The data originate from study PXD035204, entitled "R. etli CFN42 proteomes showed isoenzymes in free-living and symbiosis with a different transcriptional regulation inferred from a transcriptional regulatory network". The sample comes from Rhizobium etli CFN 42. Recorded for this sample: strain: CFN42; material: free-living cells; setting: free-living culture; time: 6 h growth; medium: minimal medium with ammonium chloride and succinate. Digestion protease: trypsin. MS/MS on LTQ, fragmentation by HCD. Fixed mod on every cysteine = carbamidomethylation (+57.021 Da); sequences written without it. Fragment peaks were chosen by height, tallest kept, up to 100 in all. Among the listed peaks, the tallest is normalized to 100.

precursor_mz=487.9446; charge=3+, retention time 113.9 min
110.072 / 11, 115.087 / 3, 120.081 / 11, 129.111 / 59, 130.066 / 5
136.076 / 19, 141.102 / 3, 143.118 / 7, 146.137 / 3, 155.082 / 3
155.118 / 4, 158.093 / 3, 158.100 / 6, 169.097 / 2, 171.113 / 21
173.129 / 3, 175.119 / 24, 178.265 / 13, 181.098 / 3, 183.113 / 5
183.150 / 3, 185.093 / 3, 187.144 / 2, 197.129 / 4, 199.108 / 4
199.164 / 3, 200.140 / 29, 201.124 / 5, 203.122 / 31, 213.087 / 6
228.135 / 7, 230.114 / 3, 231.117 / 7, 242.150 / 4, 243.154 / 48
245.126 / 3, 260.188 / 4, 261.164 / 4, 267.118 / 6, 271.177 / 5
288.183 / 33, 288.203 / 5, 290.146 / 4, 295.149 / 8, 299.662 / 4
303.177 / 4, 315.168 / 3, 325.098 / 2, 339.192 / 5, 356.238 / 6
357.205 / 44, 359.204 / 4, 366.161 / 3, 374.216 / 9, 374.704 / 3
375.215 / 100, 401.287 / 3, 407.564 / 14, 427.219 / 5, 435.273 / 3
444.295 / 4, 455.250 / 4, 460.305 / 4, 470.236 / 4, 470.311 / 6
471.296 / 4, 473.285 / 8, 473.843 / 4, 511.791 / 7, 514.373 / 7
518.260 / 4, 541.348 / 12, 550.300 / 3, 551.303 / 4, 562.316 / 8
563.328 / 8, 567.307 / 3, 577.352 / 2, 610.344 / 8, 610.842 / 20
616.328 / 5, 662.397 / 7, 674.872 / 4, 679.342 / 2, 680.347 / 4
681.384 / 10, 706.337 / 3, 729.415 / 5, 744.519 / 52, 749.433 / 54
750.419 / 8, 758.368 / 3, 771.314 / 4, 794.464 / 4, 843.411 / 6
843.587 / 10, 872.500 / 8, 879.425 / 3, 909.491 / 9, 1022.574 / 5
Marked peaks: 110.072 is immonium H | 143.118 is a2+ | 158.093 is y1-NH3+ | 171.113 is b2+ | 175.119 is y1+ | 242.150 is b3+ | 303.177 is y3+ | 374.216 is y4+ | 407.564 is y12+++ | 455.250 is y9++ | 473.285 is y5+ | 511.791 is y10++ | 562.316 is y11++ | 610.344 is y6+ | 610.842 is y12++ | 674.872 is y14++ | 681.384 is y7+ | 794.464 is y8+ | 909.491 is y9+ | 1022.574 is y10+
Top candidate: LGAPTLDLAHVAAGR
Certainty: 99%
Chemical formula: C64H108N20O19
Calculated mass: 1460.8100 Da
Share of listed intensity explained: 19%
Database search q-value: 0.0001
Organism: Rhizobium etli
Measured neutral mass: 1460.812 Da